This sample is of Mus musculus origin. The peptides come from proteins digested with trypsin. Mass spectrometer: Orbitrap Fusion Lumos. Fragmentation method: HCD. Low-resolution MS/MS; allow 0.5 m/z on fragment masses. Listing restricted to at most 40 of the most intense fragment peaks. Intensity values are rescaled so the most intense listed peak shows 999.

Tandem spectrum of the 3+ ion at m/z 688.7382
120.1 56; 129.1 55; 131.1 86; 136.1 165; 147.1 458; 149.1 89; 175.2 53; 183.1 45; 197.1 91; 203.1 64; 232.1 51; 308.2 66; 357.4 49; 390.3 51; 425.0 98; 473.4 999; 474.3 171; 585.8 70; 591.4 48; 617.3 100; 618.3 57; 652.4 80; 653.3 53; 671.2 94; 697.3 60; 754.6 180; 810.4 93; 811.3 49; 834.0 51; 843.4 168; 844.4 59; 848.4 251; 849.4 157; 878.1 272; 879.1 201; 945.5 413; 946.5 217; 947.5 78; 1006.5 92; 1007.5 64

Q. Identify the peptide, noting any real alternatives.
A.
1) VPIPPIPEYLPPVNLIHR (99%)

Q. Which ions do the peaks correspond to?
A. 652.4 [y5], 848.4 [y7 +PV], 945.5 [y8 +P], 473.4 [y8^2], 878.1 [y15^2], 585.8 [y15^3], 197.1 [b2 +VP], 617.3 [b6], 843.4 [b8 +PE], 1006.5 [b9 +Y], 425.0 [y7^2 or y3], 136.1 [Y immonium], 844.4 [b8 M+1], 849.4 [y7 M+1], 946.5 [y8 M+1], 1007.5 [b9 M+1]

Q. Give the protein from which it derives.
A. Developmental pluripotency-associated protein 4 (Dppa4, Q8CCG4), residues 69 to 86.